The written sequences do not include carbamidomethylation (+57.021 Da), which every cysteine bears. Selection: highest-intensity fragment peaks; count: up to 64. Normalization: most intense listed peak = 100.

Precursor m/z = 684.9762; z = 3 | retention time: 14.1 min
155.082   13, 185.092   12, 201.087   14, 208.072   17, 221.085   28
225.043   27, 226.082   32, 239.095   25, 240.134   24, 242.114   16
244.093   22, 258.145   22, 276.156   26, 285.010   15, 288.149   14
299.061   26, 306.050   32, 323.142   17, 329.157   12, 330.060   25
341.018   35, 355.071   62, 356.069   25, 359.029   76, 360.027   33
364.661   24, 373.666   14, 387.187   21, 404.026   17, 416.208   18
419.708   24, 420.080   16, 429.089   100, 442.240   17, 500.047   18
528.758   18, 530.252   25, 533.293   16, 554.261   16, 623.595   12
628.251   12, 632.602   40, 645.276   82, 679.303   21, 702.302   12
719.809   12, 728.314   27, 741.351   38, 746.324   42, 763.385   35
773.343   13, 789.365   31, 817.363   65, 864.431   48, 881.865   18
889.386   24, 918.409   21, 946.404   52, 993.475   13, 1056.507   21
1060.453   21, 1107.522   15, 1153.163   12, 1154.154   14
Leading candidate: RMQNDTAENETTEKEEK (secure)
Modifications: none; Molecular formula: C80H133N25O36S; Calculated mass: 2051.9066 Da; Cleavages seen: 12 of 16; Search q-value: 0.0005; Precursor neutral mass: 2051.907 Da; Residues whose order the peaks leave open: R1-M2, T12-E13, K14-E15, E16-K17
Ion assignments: 258.145 (y2-H2O), 276.156 (y2), 288.149 (b2), 323.142 (b5++), 364.661 (b6-H2O++), 373.666 (b6++), 387.187 (y3-H2O), 416.208 (b3), 530.252 (b4), 533.293 (y4), 554.261 (y9++), 628.251 (b5-NH3), 645.276 (b5), 679.303 (precursor-NH3+++), 728.314 (b6-H2O), 746.324 (b6), 763.385 (y6), 789.365 (a7), 817.363 (b7), 864.431 (y7), 889.386 (b15++), 918.409 (a8), 946.404 (b8), 993.475 (y8), 1060.453 (b9), 1107.522 (y9)

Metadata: Peptides were produced with trypsin as the protease. Fragmentation | HCD.